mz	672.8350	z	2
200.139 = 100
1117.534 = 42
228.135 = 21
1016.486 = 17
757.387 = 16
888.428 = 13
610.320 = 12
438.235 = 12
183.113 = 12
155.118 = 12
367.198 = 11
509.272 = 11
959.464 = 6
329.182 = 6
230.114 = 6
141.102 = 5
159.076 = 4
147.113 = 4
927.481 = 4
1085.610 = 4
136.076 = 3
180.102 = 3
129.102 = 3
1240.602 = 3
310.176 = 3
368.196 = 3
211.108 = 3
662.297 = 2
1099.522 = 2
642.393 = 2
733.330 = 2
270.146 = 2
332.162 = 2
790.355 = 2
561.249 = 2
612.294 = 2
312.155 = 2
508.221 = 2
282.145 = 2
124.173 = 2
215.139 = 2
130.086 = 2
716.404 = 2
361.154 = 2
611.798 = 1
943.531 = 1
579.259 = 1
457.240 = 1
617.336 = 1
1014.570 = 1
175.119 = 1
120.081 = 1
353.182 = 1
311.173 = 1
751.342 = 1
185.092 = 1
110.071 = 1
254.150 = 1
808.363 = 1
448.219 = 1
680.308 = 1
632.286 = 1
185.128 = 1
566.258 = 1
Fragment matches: 147.113 (y1+ +K) | 310.176 (y2+ +Y) | 367.198 (y3+ +G) | 438.235 (y4+ +A) | 509.272 (y5+ +A) | 610.320 (y6+ +T) | 757.387 (y7+ +F) | 888.428 (y8+ +M) | 959.464 (y9+ +A) | 1016.486 (y10+ +G) | 1117.534 (y11+ +T) | 228.135 (b2+ +NI) | 329.182 (b3+ +T) | 457.240 (b5+ +GA) | 129.102 (y1-H2O+) | 130.086 (y1-NH3+) | 1099.522 (y11-H2O+) | 211.108 (b2-NH3+) | 311.173 (b3-H2O+) | 312.155 (b3-NH3+) | 368.196 (b4-H2O+) | 200.139 (a2+) | 159.076 (int(TG)) | 215.139 (int(IT)) | 230.114 (int(TGA)) | 361.154 (int(TGAM)) | 120.081 (F immonium) | 136.076 (Y immonium)
Suggested sequence: NITGAMFTAAGYK
Conf.: 0.99
Mods: none
Formula: C60H93N15O18S
Calculated mass: 1343.6544 Da
Share of listed intensity explained: 78%
Backbone bonds with an ion: 11 of 12
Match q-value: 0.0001
Residues the ladder does not order: N1-I2
Further peaks fit a co-eluting peptide: IM[Oxidation]AANLVNNLTR/2 at m/z 673.37, with 175.119 (y1+) | 332.162 (b3+) | 617.336 (y5+) | 716.404 (y6+) | 943.531 (y8+) | 1014.570 (y9+) | 1085.610 (y10+)

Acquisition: Protease used: trypsin. Fragmentation by HCD; spectra measured on Orbitrap Exploris 480.